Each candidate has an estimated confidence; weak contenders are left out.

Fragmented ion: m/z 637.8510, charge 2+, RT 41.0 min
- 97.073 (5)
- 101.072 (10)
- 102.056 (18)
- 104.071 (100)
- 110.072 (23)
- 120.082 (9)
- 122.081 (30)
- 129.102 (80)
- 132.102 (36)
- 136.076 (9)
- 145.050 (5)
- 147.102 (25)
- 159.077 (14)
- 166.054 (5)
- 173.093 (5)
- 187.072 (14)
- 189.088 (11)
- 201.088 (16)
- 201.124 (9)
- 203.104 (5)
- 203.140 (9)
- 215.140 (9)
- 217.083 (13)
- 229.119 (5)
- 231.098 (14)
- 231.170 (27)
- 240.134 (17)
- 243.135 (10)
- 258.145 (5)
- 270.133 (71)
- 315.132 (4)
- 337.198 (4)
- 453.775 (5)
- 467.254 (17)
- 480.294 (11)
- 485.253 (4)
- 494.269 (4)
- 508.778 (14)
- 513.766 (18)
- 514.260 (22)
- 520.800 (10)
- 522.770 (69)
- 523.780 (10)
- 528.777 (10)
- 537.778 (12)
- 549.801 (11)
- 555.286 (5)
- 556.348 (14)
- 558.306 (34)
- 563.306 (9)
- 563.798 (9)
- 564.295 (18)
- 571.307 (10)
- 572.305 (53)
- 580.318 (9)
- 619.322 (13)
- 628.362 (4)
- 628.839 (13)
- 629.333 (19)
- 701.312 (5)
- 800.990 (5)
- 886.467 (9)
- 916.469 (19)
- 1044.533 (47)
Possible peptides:
#1 KEKGLSSGEQVL: 0.90
Chemical formula: C54H95N15O20
Calculated mass: 1273.6878 Da
Share of listed intensity explained: 34%
Protein: Mannosyl-oligosaccharide glucosidase (MOGS, Q13724)
Observed mass: 1273.687 Da
Peak annotations: 132.102: y1, 231.170: y2, 258.145: b2, 556.348: b5, 916.469: b9, 1044.533: b10, 522.770: b10(2+), 572.305: b11(2+), 240.134: b2-H2O, 513.766: b10-H2O(2+), 514.260: b10-NH3(2+), 629.333: precursor-NH3(2+), 315.132: int GEQ, 101.072: Q immonium, 102.056: E immonium

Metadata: Sample organism: Homo sapiens. Sample details: strain: HMy2.C1R transfected with HLA-B*40:02; material: B lymphoblastoid cells; extract: HLA class I-bound peptides (W6/32 immunoaffinity, acid elution). The peptides were measured without protease digestion. Spectra from Q Exactive, fragmentation method HCD.